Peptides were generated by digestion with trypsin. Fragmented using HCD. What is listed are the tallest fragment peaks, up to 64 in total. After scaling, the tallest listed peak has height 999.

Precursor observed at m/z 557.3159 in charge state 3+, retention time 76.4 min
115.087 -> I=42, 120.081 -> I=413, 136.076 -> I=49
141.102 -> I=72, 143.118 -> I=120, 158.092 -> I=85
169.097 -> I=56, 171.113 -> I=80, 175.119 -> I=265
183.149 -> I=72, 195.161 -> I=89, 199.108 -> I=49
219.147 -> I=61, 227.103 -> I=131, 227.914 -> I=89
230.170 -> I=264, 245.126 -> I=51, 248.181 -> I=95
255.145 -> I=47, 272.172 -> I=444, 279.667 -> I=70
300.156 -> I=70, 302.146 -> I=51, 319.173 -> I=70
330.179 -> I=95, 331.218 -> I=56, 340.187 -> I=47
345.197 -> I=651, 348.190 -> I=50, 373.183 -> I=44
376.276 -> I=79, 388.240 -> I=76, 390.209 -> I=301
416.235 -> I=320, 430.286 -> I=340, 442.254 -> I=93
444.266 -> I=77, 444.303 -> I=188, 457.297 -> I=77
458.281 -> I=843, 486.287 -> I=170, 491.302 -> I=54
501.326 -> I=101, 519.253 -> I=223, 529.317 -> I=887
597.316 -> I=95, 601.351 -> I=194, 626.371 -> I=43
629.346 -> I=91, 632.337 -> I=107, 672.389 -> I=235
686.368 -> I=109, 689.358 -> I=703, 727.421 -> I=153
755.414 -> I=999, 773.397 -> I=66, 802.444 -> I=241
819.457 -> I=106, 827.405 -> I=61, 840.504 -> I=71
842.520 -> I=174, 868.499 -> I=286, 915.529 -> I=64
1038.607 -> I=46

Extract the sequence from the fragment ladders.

Precursor neutral mass is 1668.926 Da (m/z 557.3159, charge state 3+).

y ions in order from the C-terminus, measured from water plus a proton (19.018):
y1 175.119: +156.101 = R
y3 319.173: +144.054 = a gap, perhaps G + S
y4 390.209: +71.036 = A
y5 519.253: +129.044 = E
y6 632.337: +113.084 = L/I
y7 689.358: +57.021 = G
y8 802.444: +113.086 = L/I
y9 915.529: +113.085 = L/I
Remainder from the last y ion to MH+: 754.40 = a gap, not read here

The b ladder begins at 1.007 (a proton) and is read from the N-terminus:
b1 345.197: +344.190 = D with the terminal +229.16
b2 416.235: +71.038 = A
b3 529.317: +113.082 = L/I
b4 626.371: +97.054 = P
b5 755.414: +129.043 = E
b6 868.499: +113.085 = L/I
b8 1038.607: +170.108 = a gap, perhaps A + V, or G + L/I

From these steps alone: (+229.16)-DALPELLGLEA(144.054 Da)R. Mass does not tell L from I, so L stands for either.

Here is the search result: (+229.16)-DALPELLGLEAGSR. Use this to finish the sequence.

144.054 Da is GS, whose residues add up to 144.053.
Its calculated mass is 1668.925 Da, and the precursor gives 1668.926.

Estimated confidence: 99%
Peak annotations: {"int. LG-CO": 143.118, "y(1)-NH3": 158.092, "int. LG": 171.113, "y(1)": 175.119, "int. PE-CO": 199.108, "int. PE": 227.103, "cleaved tag": 230.170, "y(2)-NH3": 245.126, "int. GLE": 300.156, "y(3)-NH3": 302.146, "y(3)": 319.173, "int. LPE": 340.187, "b(1)": 345.197, "y(4)-NH3": 373.183, "a(2)": 388.240, "y(4)": 390.209, "b(2)": 416.235, "a(3)": 501.326, "y(5)": 519.253, "b(3)": 529.317, "b(4)": 626.371, "y(6)": 632.337, "y(7)": 689.358, "a(5)": 727.421, "b(5)": 755.414, "y(8)": 802.444, "a(6)": 840.504, "b(6)": 868.499, "y(9)": 915.529, "b(8)": 1038.607}